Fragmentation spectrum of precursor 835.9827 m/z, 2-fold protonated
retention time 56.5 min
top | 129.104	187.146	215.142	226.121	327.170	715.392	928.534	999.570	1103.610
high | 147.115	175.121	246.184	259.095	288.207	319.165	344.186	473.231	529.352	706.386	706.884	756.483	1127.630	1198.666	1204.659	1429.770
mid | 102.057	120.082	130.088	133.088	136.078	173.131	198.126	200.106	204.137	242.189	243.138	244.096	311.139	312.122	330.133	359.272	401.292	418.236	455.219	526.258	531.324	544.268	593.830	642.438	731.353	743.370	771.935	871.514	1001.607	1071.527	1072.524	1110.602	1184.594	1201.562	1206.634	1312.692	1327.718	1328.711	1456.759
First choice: KIPQTPEEIFEIVK (high)
PTMs: none; Elemental formula: C78H127N17O23; Mass error: +13.0 ppm; Intensity explained: 36%; Bonds covered: 7 of 13; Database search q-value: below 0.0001; Protein match: Nitroreductase family protein (C122C_0548, A0A9Q3XVZ4); Position in protein: 19-32; Protein's organism: Leuconostoc gasicomitatum; Residues the ladder does not order: P3-Q4, P6-E11
Marked peaks:
mz,ion
147.115,y1
246.184,y2
359.272,y3
1103.610,y9
1204.659,y10
1429.770,y12
715.392,y12 2+
771.935,y13 2+
242.189,b2
1312.692,b11
129.104,y1-H2O
130.088,y1-NH3
593.830,y10-H2O 2+
706.386,y12-H2O 2+
706.884,y12-NH3 2+
327.170,int. PQT
102.057,imm. E
120.082,imm. F
Looks chimeric with: TLEEAQAGDNIGALLR (2+), giving y1 175.121, b2 215.142, y2 288.207, b3 344.186, y3 401.292, b4 473.231, y5 529.352, b5 544.268, y6 642.438, b7 743.370, y7 756.483, y8 871.514, y9 928.534, y10 999.570, y11 1127.630, y12 1198.666, y13 1327.718, y14 1456.759

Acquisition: Sample details: material: bacterial cells; medium: meat simulation medium; time: exponential growth phase. Cleaved with trypsin. For these measurements the instrument was Q Exactive HF-X and fragmentation was done by HCD.